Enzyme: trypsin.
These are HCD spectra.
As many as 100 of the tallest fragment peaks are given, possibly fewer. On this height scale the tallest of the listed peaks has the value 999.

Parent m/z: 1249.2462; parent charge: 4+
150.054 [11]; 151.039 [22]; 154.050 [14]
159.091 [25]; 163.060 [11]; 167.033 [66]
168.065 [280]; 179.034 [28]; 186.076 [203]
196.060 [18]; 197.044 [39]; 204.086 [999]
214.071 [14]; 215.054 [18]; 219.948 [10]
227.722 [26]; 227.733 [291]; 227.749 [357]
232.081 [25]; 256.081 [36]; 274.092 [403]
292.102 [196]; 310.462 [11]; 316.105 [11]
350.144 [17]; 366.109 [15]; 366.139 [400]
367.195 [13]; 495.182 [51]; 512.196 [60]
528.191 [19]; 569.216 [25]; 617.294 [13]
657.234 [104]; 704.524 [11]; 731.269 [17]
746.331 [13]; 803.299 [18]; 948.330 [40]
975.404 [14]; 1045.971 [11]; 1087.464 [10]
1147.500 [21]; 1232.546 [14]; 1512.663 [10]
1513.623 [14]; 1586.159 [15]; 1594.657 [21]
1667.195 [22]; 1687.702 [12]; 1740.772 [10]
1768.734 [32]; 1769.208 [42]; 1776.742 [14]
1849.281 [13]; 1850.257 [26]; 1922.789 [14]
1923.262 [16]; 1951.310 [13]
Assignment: LDWLGNC(cam)SGLNDESYGYK, glycosylated (about 2903 Da of glycan, composition uncertain) (fairly confident)
Annotated peaks:
- 367.195: y3
- 617.294: y5
- 746.331: y6
- 975.404: y8
- 1232.546: y11
- 168.065: oxonium HexNAc-2H2O
- 186.076: oxonium HexNAc-H2O
- 204.086: oxonium HexNAc
- 274.092: oxonium NeuAc-H2O
- 292.102: oxonium NeuAc
- 366.139: oxonium HexHexNAc
- 512.196: oxonium HexHexNAcFuc
- 528.191: oxonium Hex2HexNAc
- 657.234: oxonium HexHexNAcNeuAc
- 1045.971: Y0²⁺
- 1147.500: Y1²⁺
- 159.091: Imm-W